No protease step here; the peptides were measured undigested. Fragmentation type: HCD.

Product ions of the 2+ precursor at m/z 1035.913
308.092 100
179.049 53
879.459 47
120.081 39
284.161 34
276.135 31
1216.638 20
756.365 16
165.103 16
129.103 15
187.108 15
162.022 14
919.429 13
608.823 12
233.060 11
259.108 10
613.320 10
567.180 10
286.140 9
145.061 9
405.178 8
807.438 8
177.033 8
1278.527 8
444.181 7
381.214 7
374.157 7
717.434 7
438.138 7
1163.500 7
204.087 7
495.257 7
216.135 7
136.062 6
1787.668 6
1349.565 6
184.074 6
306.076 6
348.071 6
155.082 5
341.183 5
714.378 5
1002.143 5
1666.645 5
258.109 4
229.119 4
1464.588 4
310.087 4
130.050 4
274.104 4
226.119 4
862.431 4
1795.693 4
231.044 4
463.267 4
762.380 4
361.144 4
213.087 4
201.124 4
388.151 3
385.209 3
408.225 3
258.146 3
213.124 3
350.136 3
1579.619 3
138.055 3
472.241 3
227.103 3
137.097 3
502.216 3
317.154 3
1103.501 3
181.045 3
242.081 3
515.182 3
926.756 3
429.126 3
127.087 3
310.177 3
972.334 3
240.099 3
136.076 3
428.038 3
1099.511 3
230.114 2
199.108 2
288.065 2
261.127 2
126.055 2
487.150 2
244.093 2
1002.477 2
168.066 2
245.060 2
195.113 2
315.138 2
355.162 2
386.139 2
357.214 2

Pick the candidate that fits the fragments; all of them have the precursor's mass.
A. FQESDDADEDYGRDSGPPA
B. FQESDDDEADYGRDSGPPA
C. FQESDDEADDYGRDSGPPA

Pick A, FQESDDADEDYGRDSGPPA.

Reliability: very strong, 99%
Matched peaks: 120.081 is imm(F), 284.161 is y3, 276.135 is b2, 756.365 is y8, 187.108 is y2, 919.429 is y9, 259.108 is b2-NH3, 405.178 is b3, 1278.527 is y12, 1163.500 is y11, 1787.668 is b16, 1349.565 is y13, 341.183 is y4, 1666.645 is y16, 1464.588 is y14, 1795.693 is y17, 388.151 is b3-NH3, 1579.619 is y15, 136.076 is imm(Y)